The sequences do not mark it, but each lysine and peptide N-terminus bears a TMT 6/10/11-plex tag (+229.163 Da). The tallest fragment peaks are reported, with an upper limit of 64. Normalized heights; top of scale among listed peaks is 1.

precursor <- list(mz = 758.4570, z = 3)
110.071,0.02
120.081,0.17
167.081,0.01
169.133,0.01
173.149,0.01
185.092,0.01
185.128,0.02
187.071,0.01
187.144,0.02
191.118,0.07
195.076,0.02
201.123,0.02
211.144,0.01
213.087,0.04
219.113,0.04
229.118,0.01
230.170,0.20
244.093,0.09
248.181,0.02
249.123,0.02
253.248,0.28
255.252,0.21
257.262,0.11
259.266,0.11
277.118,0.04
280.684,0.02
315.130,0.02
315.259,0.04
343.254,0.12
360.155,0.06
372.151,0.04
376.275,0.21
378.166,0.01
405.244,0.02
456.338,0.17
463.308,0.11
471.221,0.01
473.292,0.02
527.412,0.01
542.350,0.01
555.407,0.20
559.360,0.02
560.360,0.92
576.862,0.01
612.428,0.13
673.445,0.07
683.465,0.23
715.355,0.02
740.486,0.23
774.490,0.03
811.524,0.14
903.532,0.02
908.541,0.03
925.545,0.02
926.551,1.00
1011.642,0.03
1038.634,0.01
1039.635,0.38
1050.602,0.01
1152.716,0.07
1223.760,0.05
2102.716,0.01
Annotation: [(120.081, "imm. F"), (167.081, "PS-H2O internal"), (185.092, "PS internal"), (185.128, "IA internal"), (187.071, "AD internal"), (191.118, "AF-CO internal"), (201.123, "DL-CO internal"), (211.144, "IP internal"), (219.113, "AF internal"), (229.118, "DL internal"), (230.170, "cleaved tag"), (244.093, "GAD internal"), (249.123, "FE-CO internal"), (277.118, "FE internal"), (280.684, "y3²⁺"), (315.130, "AGAD internal"), (315.259, "a1"), (343.254, "b1"), (360.155, "FET-H2O internal"), (376.275, "y1"), (378.166, "FET internal"), (456.338, "b2"), (463.308, "y2"), (527.412, "a3"), (542.350, "y3-H2O"), (555.407, "b3"), (560.360, "y3"), (612.428, "b4"), (673.445, "y4"), (683.465, "b5"), (740.486, "b6"), (774.490, "y5"), (811.524, "b7"), (903.532, "y6"), (908.541, "b8-H2O"), (926.551, "b8"), (1011.642, "a9"), (1039.635, "b9"), (1050.602, "y7"), (1152.716, "b10"), (1223.760, "b11")]
Interpretation: ILVGAGADLIAFETIPSK
How sure: 0.99
Elemental formula: C100[13C]8H179N21[15N]2O29
Monoisotopic mass: 2272.3448 Da
Cleavages seen: 17 of 17
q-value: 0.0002
Source protein: Catalyzes methyl transfer from S-methylmethionine (SMM) to adenosyl-L-homocysteine (AdoMet) (KIW84_065574, A0A9D4WH87)
Protein positions: 196-213
Protein's organism: Pisum sativum
Measured neutral mass: 2272.349 Da

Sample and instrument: The sample was sourced from Lathyrus oleraceus subsp. oleraceus. enzyme=trypsin. Mass spectrometer used: Q Exactive.